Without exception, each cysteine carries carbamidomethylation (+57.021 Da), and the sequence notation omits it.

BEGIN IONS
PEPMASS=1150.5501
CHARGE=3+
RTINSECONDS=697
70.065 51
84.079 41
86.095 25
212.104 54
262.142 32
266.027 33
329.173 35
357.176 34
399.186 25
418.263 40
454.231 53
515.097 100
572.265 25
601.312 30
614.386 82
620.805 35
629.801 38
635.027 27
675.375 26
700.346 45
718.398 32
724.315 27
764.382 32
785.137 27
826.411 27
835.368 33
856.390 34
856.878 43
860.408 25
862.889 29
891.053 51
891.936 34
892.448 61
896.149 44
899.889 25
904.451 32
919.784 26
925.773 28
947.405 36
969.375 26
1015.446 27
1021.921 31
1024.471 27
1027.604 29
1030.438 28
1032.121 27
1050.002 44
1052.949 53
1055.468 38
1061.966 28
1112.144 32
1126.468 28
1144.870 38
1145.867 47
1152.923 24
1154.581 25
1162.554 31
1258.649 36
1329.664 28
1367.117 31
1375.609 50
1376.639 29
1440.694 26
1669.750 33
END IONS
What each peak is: {"y4": 418.26, "y7 +GKD": 718.40, "y12^2": 601.31, "y13 +G": 1258.65, "y14 +A": 1329.66, "y18^2": 891.94, "y23^2": 1162.55, "y27^2": 1375.61, "b4": 357.18, "b6 +SQ": 572.27, "y13-H2O^2": 620.81, "y15-H2O": 1440.69, "y27-NH3^2": 1367.12, "precursor-NH3^3": 1144.87, "int(EPNL)": 454.23, "immonium P": 70.07, "immonium K-NH3": 84.08, "immonium L/I": 86.10}
ID: VAGESQKPAEEPEGEEPNLEAGPEAADGKDASLK
Est. probability: 0.90
Mods: none
Chemical formula: C144H229N39O59
Precursor mass error: +4.8 ppm
Share of listed intensity explained: 28%
Bond coverage: 10 of 33
Protein match: CHD9 neighbor (CHD9NB, A0A8W4FNA7)
Position in protein: 11-44
Species: Sus scrofa
Measured neutral mass: 3448.628 Da
Stretches of unproven order: V1-E4, S5-Q6, P8-E11, P12-E16, P17-E20, P23-D27, G28-D30, A31-K34

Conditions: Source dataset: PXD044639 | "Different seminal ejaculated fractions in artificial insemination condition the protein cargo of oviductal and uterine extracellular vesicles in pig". In terms of species, the sample is from Sus scrofa domesticus. The sample: strain: Large White x Landrace crossbred sows; time: day 6 after onset of estrus or insemination; method: Agilent 6550 Q-TOF, reversed-phase C18, positive ESI, auto MS/MS. The protease here was trypsin. Note that fragmentation was by CID.